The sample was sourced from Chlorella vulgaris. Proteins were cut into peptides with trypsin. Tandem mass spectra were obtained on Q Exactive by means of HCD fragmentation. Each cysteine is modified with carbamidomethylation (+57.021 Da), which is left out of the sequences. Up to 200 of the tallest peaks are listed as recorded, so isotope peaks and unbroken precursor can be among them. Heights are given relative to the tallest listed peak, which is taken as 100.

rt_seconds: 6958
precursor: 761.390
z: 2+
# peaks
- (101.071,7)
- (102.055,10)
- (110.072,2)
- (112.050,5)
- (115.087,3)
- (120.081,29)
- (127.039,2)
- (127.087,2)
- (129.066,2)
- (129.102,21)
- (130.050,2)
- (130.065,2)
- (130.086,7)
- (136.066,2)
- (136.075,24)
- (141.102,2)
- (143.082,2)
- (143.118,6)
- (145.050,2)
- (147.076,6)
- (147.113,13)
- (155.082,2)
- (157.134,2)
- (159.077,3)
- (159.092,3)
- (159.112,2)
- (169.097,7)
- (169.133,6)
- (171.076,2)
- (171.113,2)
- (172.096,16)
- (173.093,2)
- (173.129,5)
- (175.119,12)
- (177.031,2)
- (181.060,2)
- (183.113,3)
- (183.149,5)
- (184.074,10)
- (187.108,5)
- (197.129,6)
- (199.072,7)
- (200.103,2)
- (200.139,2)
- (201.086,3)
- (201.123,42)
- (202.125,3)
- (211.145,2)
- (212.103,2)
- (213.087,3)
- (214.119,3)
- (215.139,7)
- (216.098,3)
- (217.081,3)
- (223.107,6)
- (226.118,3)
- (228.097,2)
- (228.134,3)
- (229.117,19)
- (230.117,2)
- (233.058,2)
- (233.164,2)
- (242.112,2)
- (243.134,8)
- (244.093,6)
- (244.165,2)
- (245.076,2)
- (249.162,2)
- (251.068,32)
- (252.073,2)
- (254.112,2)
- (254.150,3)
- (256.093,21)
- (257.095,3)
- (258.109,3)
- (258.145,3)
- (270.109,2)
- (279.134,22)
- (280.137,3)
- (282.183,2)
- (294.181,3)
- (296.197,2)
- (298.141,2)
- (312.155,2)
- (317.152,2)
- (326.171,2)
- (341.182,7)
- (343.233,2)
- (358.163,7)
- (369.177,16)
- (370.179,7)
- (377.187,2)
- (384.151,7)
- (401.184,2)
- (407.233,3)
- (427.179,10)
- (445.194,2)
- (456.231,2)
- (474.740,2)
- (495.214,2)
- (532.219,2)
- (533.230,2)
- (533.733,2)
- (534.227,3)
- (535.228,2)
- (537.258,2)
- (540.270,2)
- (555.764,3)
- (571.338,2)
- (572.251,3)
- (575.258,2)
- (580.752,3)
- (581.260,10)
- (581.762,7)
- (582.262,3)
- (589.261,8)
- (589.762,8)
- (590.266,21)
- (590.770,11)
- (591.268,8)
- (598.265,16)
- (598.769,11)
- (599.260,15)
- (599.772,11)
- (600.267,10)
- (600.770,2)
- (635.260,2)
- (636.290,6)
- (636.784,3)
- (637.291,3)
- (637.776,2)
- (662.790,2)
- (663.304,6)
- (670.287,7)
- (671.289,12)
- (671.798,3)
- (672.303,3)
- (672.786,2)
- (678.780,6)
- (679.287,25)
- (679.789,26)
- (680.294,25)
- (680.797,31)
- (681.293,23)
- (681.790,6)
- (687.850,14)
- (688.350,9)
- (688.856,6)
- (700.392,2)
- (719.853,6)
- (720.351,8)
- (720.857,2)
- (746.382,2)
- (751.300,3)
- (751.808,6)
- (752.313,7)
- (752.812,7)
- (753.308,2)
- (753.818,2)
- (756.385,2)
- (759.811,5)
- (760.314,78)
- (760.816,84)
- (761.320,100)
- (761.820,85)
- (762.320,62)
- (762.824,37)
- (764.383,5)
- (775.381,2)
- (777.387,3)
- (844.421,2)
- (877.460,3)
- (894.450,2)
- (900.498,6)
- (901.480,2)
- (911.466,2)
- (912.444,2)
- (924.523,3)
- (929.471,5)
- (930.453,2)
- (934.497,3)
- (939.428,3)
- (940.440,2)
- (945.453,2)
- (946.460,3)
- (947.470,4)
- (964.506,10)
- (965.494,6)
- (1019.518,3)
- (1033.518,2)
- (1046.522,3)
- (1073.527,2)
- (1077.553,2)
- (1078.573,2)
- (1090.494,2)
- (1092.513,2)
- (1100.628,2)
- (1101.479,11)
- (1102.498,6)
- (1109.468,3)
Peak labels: {"147.113": "y1 +K", "407.233": "y3 +M(+15.99)L", "764.383": "y6 +EEV", "877.460": "y7 +I", "964.506": "y8 +S", "229.117": "b2 +DL", "358.163": "b3 +E", "445.194": "b4 +S", "129.102": "y1-H2O", "130.086": "y1-NH3", "343.233": "y3-CH4SO", "700.392": "y6-CH4SO", "746.382": "y6-H2O", "900.498": "y8-CH4SO", "947.470": "y8-NH3", "427.179": "b4-H2O", "540.270": "b5-H2O", "201.123": "a2", "102.055": "immonium E", "202.125": "a2 M+1"}
Putative peptide: DLESLSIEEVM(+15.99)LK
Chance of being right: 0.90
Formula: C65H112N14O25S
Backbone bonds with an ion: 8 of 12
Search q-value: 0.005
Source protein: superoxide dismutase (D9Q98_001552, A0A9D4TV03)
Protein's organism: Chlorella vulgaris
Observed mass: 1520.765 Da
Order taken from the database: D1-L2, E8-V10, M11-L12